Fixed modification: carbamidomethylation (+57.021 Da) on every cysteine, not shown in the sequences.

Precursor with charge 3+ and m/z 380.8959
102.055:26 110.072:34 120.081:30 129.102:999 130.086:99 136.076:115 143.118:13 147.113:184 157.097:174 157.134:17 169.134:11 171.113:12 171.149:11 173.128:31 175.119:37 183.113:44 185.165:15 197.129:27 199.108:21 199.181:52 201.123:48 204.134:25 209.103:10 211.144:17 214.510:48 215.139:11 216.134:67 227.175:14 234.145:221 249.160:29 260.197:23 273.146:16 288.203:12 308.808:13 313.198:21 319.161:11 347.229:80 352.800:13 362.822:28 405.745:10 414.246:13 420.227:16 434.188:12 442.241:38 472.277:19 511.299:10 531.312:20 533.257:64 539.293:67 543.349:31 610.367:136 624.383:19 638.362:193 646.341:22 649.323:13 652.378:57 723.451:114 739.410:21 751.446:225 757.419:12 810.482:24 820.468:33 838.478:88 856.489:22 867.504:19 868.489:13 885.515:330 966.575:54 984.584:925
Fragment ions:
mz,ion
102.055,immonium E
129.102,a2
130.086,y1-NH3
147.113,y1
157.097,b2
169.134,internal-PV-CO
173.128,internal-LS-CO
183.113,internal-LS-H2O
197.129,internal-PV
201.123,internal-LS
215.139,y4-NH3²⁺
216.134,y2-H2O
234.145,y2
313.198,internal-VGR
347.229,y3
405.745,y7-H2O²⁺
442.241,internal-VGRE
543.349,y5
810.482,y7-H2O
867.504,y8-H2O
868.489,y8-NH3
885.515,y8
966.575,y9-H2O
984.584,y9
Top hit: GVVGREPVLSK
Confidence: 99%
PTMs: none
Formula: C50H89N15O15
Monoisotopic mass: 1139.6663 Da
Mass error: -0.3 ppm
Explained intensity: 66%
Bond coverage: 6 of 10
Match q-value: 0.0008
Residues whose order the peaks leave open: G1-V2, G4-E6, P7-V8

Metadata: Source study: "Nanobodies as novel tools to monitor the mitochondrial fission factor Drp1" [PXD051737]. The biological source of the sample is Homo sapiens. Experimental condition: strain: HEK293; material: cell lysate pull-down (bound fraction); extract: nanotrap immunoprecipitation. Enzyme used for proteolysis: trypsin. Tandem mass spectra were obtained on Q Exactive HF. Peaks come from MaxQuant's processed lists, in which most multiply charged fragments are given as 1+.